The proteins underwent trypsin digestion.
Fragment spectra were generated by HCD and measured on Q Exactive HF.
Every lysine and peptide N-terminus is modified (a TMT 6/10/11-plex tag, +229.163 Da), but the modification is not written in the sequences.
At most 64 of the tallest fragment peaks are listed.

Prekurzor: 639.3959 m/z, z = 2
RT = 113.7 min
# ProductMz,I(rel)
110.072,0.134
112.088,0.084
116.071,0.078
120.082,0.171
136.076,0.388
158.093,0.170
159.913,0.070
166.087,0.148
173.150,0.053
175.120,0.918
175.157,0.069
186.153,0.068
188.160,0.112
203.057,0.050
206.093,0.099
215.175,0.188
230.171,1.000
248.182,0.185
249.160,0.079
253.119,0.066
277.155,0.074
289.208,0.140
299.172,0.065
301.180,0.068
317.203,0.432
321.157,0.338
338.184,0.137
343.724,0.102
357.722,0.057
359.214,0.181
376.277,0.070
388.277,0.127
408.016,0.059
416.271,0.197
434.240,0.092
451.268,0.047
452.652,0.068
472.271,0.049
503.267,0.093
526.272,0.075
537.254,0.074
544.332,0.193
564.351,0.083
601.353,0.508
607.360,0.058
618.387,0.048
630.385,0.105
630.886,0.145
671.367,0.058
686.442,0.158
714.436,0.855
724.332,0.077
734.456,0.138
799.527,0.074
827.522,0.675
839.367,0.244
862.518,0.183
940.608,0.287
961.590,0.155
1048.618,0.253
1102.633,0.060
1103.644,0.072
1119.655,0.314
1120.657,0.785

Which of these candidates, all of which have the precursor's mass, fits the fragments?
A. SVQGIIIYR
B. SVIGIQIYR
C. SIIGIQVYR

A, SVQGIIIYR. Count the b and y ions that match: 14 for A, 9 for B and 5 for C.

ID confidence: 99%
Fragment assignments: 175.12 y(1)+ +R | 338.18 y(2)+ +Y | 451.27 y(3)+ +I | 564.35 y(4)+ +I | 734.46 y(6)+ +GI | 862.52 y(7)+ +Q | 961.59 y(8)+ +V | 317.20 b(1)+ +S | 416.27 b(2)+ +V | 544.33 b(3)+ +Q | 601.35 b(4)+ +G | 714.44 b(5)+ +I | 827.52 b(6)+ +I | 940.61 b(7)+ +I | 158.09 y(1)-NH3+ | 321.16 y(2)-NH3+ | 434.24 y(3)-NH3+ | 289.21 a(1)+ | 388.28 a(2)+ | 686.44 a(5)+ | 799.53 a(6)+ | 630.39 precursor-H2O++ | 630.89 precursor-NH3++ | 249.16 internal IY-CO | 277.16 internal IY | 299.17 internal QGI | 112.09 immonium R-NH3 | 136.08 immonium Y | 230.17 intact tag